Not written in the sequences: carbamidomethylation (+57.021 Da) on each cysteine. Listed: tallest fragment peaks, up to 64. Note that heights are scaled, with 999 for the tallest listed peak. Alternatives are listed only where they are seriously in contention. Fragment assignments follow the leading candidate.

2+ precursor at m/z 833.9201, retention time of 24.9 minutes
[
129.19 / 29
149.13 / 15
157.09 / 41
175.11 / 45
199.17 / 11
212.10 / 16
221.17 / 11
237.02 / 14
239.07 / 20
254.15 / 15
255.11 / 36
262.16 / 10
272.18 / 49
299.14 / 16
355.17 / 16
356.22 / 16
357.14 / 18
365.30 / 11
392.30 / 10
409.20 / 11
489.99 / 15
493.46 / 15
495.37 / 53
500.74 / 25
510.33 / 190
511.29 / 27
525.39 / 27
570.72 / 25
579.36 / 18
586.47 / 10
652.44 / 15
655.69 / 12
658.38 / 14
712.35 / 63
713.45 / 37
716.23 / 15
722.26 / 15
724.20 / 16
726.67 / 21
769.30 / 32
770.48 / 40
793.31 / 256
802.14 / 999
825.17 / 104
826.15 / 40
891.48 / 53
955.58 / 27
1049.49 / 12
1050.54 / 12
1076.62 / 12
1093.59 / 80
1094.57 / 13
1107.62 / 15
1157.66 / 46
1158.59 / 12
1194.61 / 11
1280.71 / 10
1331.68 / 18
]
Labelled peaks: 129.19: a1; 157.09: y1-H2O; 175.11: y1; 255.11: y2-NH3; 272.18: y2; 495.37: a5; 510.33: y4; 511.29: y4 isotope; 712.35: y6; 713.45: y6 isotope; 825.17: precursor-H2O++; 955.58: b9; 1157.66: b11; 1158.59: b11 isotope
Match: RPVAVM(+15.99)GLDSDTHPR (confidence 0.90)
Mods: oxidation on M6; Theoretical neutral mass: 1665.8257 Da; Cleavages seen: 4 of 14; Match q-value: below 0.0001; Protein: DNA 3'-5' helicase (MSMEI_5776, I7GFW3); Measured neutral mass: 1665.826 Da; Residues the ladder does not order: R1-D9, S10-D11, T12-H13

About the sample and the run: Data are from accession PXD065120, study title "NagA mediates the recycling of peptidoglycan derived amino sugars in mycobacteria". Derived from Mycolicibacterium smegmatis. Experimental condition: material: whole cells; medium: Middlebrook 7H9; time: mid-exponential phase (OD600 0.8); genotype: nagA deletion mutant. Protein digestion was performed with trypsin. Tandem mass spectra were obtained on Orbitrap Fusion. Expect fragment mass errors of up to 0.5 m/z.